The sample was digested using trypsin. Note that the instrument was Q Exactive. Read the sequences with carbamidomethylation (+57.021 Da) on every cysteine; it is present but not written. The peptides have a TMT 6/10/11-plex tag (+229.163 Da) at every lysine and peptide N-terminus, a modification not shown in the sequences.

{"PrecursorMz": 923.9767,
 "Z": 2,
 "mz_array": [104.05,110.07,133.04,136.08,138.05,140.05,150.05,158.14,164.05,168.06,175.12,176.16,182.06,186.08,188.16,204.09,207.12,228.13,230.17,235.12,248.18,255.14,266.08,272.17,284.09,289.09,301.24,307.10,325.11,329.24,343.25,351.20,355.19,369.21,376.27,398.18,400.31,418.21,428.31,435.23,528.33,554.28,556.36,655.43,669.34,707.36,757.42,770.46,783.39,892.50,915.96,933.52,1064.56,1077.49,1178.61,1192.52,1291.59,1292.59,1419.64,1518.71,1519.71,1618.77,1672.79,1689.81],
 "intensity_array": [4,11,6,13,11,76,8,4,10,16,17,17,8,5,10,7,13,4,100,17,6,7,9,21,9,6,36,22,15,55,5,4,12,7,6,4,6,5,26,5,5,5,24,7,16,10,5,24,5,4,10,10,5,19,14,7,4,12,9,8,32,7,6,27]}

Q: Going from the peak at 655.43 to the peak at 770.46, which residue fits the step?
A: Here the gap is 115.03, a match for aspartate (D) with its residue mass of 115.03.

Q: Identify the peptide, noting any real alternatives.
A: VVQVDYMNPHYPR (prob. 0.99)

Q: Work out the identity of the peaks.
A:
104.05,Imm-M
110.07,Imm-H
136.08,Imm-Y
175.12,y1
230.17,cleaved tag
255.14,y2-NH3
272.17,y2
301.24,a1
329.24,b1
398.18,internal-PHY
400.31,a2
418.21,y3-NH3
428.31,b2
435.23,y3
556.36,b3
655.43,b4
669.34,y5
770.46,b5
783.39,y6
933.52,b6
1064.56,b7
1077.49,y8
1178.61,b8
1192.52,y9
1291.59,y10
1419.64,y11
1518.71,y12